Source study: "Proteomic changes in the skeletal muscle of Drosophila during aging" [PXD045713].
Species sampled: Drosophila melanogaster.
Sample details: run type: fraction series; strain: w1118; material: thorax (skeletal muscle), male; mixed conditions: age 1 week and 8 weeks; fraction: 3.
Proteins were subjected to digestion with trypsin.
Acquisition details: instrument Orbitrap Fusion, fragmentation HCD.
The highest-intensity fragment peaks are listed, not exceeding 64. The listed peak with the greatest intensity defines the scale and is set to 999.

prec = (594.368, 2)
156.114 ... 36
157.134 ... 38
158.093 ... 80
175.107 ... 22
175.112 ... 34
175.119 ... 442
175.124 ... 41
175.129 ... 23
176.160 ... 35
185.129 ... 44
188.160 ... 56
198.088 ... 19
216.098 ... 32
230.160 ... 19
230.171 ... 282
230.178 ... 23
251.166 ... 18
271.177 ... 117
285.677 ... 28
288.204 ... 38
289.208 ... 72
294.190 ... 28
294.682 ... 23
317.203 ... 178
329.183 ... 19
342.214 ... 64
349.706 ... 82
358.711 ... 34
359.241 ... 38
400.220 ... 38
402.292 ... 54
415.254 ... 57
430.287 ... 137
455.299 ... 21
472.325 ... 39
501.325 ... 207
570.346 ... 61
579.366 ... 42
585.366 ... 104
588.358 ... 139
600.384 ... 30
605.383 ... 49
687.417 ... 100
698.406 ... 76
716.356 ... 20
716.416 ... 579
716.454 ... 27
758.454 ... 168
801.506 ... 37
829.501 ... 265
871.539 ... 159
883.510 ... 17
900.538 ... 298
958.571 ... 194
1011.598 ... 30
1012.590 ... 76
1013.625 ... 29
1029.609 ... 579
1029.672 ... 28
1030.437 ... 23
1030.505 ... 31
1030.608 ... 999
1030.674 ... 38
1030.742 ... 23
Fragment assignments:
int. LA-CO: 157.134
y1-NH3: 158.093
y1: 175.119
int. LA: 185.129
int. SQ-H2O: 198.088
int. SQ: 216.098
tag ion: 230.171
y2-NH3: 271.177
y2: 288.204
a1: 289.208
b1: 317.203
int. SQL: 329.183
y3-NH3: 342.214
y3: 359.241
int. LASQ: 400.220
a2: 402.292
b2: 430.287
y4-NH3: 455.299
y4: 472.325
b3: 501.325
b4-H2O: 570.346
prec-H2O²⁺: 585.366
b4: 588.358
y5: 600.384
y6: 687.417
b5-H2O: 698.406
b5: 716.416
y7: 758.454
a6: 801.506
b6: 829.501
y8: 871.539
b7-NH3: 883.510
b7: 900.538
b8: 1013.625
Interpretation: (tmt)-SLASQLALR, probability 99%
Formula: C49[13C]4H95N14[15N]O15; Share of listed intensity explained: 60%; Backbone bonds with an ion: 8 of 8; Protein match: Copia protein (GIP, P04146); Neutral mass: 1186.721 Da; Order taken from the database: none